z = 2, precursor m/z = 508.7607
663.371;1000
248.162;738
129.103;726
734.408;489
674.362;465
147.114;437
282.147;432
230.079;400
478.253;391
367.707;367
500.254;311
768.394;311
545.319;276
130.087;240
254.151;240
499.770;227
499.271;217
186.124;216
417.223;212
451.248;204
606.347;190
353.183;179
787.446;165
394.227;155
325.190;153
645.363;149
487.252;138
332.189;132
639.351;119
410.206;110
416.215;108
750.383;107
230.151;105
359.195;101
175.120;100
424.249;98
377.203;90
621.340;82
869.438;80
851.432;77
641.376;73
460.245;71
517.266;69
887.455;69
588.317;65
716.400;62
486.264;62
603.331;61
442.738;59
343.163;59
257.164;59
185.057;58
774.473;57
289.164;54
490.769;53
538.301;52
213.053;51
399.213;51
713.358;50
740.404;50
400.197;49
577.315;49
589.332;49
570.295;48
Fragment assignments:
  175.120 y1
  289.164 y2
  417.223 y3
  545.319 y4
  674.362 y5
  787.446 y6
  394.227 y6^2
  451.248 y7^2
  230.079 b2
  343.163 b3
  399.213 y3-H2O
  400.197 y3-NH3
  442.738 y7-NH3^2
  213.053 b2-NH3
  500.254 parent-NH3^2
Call: DNLEKQNR
Confidence: very strong, 99%
Chemical formula: C40H69N15O16 | Theoretical neutral mass: 1015.5047 Da | Error: +2.1 ppm | Share of listed intensity explained: 22% | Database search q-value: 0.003 | Neutral mass: 1015.507 Da | Specificity: one end was not made by the enzyme | Residues whose order the peaks leave open: none

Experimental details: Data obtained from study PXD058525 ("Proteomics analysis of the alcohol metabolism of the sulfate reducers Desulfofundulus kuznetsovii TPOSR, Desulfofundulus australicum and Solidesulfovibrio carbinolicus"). Recorded for this sample: material: cells; genotype: wild type; treatment: electron donor: ethanol; dose: 20 mM; medium: sulfate basal medium with cobalt and vitamin B12; time: mid-exponential phase. Cleavage enzyme: trypsin. Acquired on Orbitrap Exploris 480 with HCD.